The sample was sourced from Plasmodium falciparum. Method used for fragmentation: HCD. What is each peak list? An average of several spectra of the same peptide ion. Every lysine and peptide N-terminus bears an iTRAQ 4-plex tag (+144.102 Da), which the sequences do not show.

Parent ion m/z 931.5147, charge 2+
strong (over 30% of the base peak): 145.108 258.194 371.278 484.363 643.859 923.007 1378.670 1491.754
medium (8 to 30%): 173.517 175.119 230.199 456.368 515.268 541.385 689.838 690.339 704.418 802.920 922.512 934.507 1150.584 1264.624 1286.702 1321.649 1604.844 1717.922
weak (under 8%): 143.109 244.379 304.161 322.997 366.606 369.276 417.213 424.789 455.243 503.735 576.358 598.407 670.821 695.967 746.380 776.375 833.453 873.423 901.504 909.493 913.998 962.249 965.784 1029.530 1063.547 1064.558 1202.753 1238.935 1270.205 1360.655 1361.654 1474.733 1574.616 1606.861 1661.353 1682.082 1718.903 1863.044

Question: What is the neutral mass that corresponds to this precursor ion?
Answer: Neutral mass = 2 × (m/z − 1.00728) = 1861.015 Da.

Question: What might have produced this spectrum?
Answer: ILIGGNSETEQKER 99%

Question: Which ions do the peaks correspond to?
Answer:
m/z 145.11: whole tag
m/z 175.12: y_1
m/z 230.20: a_1
m/z 258.19: b_1
m/z 304.16: y_2
m/z 371.28: b_2
m/z 456.37: a_3
m/z 484.36: b_3
m/z 541.39: b_4
m/z 576.36: y_3
m/z 598.41: b_5
m/z 689.84: y_11++
m/z 690.34: y_11++ M+1
m/z 704.42: y_4
m/z 746.38: y_12++
m/z 802.92: y_13++
m/z 833.45: y_5
m/z 922.51: precursor-H2O++
m/z 923.01: precursor-NH3++
m/z 934.51: y_6
m/z 1063.55: y_7
m/z 1064.56: y_7 M+1
m/z 1150.58: y_8
m/z 1264.62: y_9
m/z 1321.65: y_10
m/z 1360.66: y_11-H2O
m/z 1361.65: y_11-NH3
m/z 1378.67: y_11
m/z 1474.73: y_12-NH3
m/z 1491.75: y_12
m/z 1604.84: y_13

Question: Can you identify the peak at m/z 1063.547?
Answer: m/z 1063.547 is identified as y_7, representing the last 7 residues (ETEQKER), charge 1+.

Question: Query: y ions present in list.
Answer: y1, y2, y3, y4, y5, y6, y7, y8, y9, y10, y11, y12 and y13.